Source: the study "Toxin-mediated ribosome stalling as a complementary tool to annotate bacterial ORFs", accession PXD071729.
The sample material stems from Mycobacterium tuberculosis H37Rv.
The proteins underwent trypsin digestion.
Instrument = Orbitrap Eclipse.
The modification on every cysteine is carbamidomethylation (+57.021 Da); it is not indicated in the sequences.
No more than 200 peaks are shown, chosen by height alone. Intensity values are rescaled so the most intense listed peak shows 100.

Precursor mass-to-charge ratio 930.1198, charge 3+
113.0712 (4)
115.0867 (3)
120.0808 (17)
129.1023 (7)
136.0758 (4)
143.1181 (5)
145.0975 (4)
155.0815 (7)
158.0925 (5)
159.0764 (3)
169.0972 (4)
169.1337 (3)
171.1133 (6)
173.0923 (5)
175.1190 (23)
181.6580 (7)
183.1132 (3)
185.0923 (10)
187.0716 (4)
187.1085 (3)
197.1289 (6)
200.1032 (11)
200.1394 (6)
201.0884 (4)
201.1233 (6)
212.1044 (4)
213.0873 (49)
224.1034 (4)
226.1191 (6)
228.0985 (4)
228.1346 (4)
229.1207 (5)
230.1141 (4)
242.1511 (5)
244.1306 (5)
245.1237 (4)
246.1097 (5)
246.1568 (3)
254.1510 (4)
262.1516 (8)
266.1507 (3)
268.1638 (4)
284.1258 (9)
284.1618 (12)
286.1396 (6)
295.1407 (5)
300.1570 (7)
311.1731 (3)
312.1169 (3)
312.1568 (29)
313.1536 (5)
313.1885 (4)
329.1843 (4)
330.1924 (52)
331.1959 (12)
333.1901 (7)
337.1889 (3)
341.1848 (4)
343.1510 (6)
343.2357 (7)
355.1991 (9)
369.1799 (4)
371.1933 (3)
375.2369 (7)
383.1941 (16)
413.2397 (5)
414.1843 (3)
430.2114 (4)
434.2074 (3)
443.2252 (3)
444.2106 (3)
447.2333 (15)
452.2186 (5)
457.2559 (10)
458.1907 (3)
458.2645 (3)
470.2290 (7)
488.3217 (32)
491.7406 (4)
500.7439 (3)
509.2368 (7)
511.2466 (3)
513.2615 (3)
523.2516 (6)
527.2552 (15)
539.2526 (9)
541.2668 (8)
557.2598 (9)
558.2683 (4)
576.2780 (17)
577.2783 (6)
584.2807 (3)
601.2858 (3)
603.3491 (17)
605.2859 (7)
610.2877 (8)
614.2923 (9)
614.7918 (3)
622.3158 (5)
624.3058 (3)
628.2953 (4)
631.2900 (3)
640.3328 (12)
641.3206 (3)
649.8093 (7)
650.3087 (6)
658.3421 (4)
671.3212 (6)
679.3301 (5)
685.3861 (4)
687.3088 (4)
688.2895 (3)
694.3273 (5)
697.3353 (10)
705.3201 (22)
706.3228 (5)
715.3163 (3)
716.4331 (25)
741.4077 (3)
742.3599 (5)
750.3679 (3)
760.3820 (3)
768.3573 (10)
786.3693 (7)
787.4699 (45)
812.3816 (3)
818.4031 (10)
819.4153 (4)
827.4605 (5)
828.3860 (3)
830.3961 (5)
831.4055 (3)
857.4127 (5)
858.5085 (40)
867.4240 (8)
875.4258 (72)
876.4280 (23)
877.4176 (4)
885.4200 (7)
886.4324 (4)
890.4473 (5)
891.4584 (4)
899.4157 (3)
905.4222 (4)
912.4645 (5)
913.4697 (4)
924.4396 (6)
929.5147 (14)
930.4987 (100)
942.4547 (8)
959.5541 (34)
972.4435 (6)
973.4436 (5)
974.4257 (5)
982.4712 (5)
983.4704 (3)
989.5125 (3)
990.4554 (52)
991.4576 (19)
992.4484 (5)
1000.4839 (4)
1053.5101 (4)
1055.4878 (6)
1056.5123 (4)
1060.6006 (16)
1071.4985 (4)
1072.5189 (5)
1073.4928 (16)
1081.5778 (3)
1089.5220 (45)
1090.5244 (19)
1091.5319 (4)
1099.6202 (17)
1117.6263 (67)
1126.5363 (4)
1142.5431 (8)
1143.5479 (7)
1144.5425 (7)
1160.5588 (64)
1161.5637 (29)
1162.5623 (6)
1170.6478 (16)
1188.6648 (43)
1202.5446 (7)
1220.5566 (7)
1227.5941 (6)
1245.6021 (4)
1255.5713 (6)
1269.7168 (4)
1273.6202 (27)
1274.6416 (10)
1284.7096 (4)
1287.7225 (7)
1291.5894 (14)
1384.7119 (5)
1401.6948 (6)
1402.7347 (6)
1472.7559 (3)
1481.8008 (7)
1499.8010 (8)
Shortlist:
- SGTPDVASAVGMATAAQIAVDGLEENSAR	99%
Mods: none
Chemical formula: C114H190N34O45S
Monoisotopic mass: 2787.3345 Da
Precursor mass error: +1.1 ppm
Intensity explained: 37%
Bond coverage: 21 of 28
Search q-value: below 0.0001
Protein: IscS-like cysteine desulfurase (iscS, P9WQ71)
Location: 238-266
Observed mass: 2787.338 Da
Fragment annotation: 158.09 y1-NH3 | 175.12 y1 | 212.10 ASA-H2O internal | 226.12 ATA-H2O internal | 228.10 b3-H2O | 228.13 AVG internal | 230.11 ASA internal | 244.13 ATA internal | 246.11 b3 | 246.16 y2 | 286.14 DVA internal | 300.16 GLE internal | 312.16 PDV internal | 313.19 AQI internal | 329.18 VASA internal | 333.19 y3 | 383.19 PDVA internal | 430.21 y4-NH3 | 447.23 y4 | 458.19 b5 | 470.23 PDVAS internal | 539.25 b6-H2O | 541.27 PDVASA internal | 557.26 b6 | 558.27 b6 13C | 576.28 y5 | 577.28 y5 13C | 610.29 b7-H2O | 628.30 b7 | 687.31 y6-H2O | 688.29 y6-NH3 | 705.32 y6 | 706.32 y6 13C | 768.36 b9-H2O | 786.37 b9 | 818.40 y7 | 857.41 y8-H2O | 867.42 b10-H2O | 875.43 y8 | 876.43 y8 13C | 924.44 prec-NH3^3 | 942.45 b11 | 972.44 y9-H2O | 973.44 y9-H2O 13C | 990.46 y9 | 991.46 y9 13C | 1055.49 b12-H2O | 1071.50 y10-H2O | 1072.52 y22-NH3^2 | 1073.49 b12 | 1089.52 y10 | 1090.52 y10 13C | 1091.53 y10 13C2 | 1126.54 b13-H2O | 1142.54 y11-H2O | 1143.55 y11-H2O 13C | 1144.54 b13 | 1160.56 y11 | 1161.56 y11 13C | 1162.56 y11 13C2 | 1401.69 y13 | 1472.76 y14